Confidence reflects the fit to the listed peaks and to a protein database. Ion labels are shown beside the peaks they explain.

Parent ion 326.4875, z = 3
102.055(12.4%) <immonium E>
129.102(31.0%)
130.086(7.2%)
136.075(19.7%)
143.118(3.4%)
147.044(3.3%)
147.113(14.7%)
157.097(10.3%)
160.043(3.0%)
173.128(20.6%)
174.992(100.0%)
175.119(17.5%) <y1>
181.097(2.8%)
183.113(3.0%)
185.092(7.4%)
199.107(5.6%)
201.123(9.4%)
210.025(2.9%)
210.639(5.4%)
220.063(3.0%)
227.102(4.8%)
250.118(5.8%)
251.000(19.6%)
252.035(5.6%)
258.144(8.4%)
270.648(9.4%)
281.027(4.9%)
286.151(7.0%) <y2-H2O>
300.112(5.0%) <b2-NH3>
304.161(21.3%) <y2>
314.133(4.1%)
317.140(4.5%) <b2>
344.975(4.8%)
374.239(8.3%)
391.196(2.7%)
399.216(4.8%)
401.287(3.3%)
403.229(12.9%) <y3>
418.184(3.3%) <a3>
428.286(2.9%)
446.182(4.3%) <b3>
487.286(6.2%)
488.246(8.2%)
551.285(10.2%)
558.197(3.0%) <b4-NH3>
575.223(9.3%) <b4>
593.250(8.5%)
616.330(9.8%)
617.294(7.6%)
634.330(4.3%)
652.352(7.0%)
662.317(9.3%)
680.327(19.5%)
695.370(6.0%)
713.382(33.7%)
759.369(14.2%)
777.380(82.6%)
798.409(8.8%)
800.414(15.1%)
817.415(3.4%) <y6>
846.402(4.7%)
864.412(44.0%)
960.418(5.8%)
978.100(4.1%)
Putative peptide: C(+57.02)REEVER
Estimated confidence: probable, 90%
Monoisotopic mass: 976.4396 Da
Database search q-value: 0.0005

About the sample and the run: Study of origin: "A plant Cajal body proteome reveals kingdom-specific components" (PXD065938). Source organism: Nicotiana benthamiana. Sample details: material: leaf nuclear fractions and isolated Cajal bodies; extract: fluorescence-activated sorted nuclei and particles, crosslink reversed; method: label-free, Orbitrap Exploris 480, top20 HCD; pooled peak list. Digestion protease: trypsin. The peak lists were processed by MaxQuant, which moves fragments of known charge to their 1+ m/z.